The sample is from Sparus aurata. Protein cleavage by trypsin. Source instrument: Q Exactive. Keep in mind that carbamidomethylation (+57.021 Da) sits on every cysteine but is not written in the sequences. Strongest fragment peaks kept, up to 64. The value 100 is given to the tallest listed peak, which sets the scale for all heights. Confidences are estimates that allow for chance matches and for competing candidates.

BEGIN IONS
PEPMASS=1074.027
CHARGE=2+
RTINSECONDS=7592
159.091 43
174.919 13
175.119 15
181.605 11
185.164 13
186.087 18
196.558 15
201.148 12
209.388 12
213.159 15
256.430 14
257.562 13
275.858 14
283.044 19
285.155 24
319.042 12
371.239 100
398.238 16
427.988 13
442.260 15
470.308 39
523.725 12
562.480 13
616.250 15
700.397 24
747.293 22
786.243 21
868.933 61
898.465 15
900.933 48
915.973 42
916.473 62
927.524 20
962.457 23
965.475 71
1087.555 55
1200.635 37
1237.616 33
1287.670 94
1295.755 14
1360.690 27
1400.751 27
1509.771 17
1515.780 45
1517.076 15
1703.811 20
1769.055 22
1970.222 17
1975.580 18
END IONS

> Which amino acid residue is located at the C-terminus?
Arginine, symbol R.

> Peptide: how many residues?
Peptide length = 19 residues.

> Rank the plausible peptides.
ISGNEMDLSLCNLTEVPVR
Posterior probability: 0.99

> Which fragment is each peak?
{"175.119": "y1", "371.239": "y3", "470.308": "y4", "700.397": "y6", "747.293": "b7", "927.524": "y8", "1087.555": "y9", "1200.635": "y10", "1287.670": "y11", "1400.751": "y12", "1515.780": "y13"}

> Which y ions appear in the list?
y1, y3, y4, y6, y8, y9, y10, y11, y12 and y13.

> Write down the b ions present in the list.
b7.